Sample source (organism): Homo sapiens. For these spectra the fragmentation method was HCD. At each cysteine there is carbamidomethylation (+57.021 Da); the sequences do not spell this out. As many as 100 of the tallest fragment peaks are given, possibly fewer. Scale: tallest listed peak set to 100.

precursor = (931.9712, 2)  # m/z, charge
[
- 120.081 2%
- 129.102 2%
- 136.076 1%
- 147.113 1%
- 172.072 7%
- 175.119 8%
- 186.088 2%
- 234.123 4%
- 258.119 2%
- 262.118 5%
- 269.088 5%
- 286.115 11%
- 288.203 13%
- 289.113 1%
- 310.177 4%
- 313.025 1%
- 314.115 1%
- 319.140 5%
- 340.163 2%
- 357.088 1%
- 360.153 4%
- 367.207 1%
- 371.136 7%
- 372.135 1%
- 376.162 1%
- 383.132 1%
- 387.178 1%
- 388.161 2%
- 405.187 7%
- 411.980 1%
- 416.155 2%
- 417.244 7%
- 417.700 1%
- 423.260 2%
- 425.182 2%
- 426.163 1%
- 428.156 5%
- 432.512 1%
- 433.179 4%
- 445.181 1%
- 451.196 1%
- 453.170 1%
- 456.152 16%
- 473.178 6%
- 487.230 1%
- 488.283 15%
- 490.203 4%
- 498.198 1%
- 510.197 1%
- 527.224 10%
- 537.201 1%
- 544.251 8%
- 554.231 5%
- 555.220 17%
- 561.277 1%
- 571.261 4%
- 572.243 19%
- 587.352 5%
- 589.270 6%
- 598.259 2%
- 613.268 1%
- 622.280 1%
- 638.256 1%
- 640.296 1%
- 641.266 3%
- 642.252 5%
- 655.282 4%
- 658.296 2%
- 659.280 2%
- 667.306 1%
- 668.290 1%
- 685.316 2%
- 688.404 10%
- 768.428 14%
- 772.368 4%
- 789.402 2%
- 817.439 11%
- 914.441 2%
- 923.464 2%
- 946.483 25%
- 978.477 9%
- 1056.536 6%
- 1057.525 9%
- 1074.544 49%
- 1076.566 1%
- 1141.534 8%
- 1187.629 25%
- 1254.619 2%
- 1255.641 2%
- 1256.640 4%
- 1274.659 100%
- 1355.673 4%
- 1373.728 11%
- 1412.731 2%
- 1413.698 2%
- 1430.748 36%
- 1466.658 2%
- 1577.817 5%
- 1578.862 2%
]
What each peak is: 175.119 (y1), 288.203 (y2), 417.244 (y3), 488.283 (y4), 587.352 (y5), 688.404 (y6), 817.439 (y7), 946.483 (y8), 1074.544 (y9), 1187.629 (y10), 1274.659 (y11), 1373.728 (y12), 1430.748 (y13), 1577.817 (y14), 172.072 (b2), 286.115 (b3), 433.179 (b4), 490.203 (b5), 589.270 (b6), 1056.536 (y9-H2O), 1057.525 (y9-NH3), 1256.640 (y11-H2O), 1412.731 (y13-H2O), 269.088 (b3-NH3), 416.155 (b4-NH3), 473.178 (b5-NH3), 571.261 (b6-H2O), 572.243 (b6-NH3), 658.296 (b7-H2O), 659.280 (b7-NH3), 772.368 (b8-NH3), 258.119 (a3), 405.187 (a4), 561.277 (a6), 234.123 (int(NF-CO)), 262.118 (int(NF)), 319.140 (int(NFG)), 376.162 (int(NNF)), 120.081 (F immonium)
Match: GNNFGVSIQEETVAELR 98%
Mods: none
Formula: C79H127N23O29
Calculated mass: 1861.9170 Da
Precursor mass error: +5.8 ppm
Protein: Proteasome activator complex subunit 3 (PSME3, P61289)
Precursor neutral mass: 1861.928 Da
Residues whose order the peaks leave open: G1-N2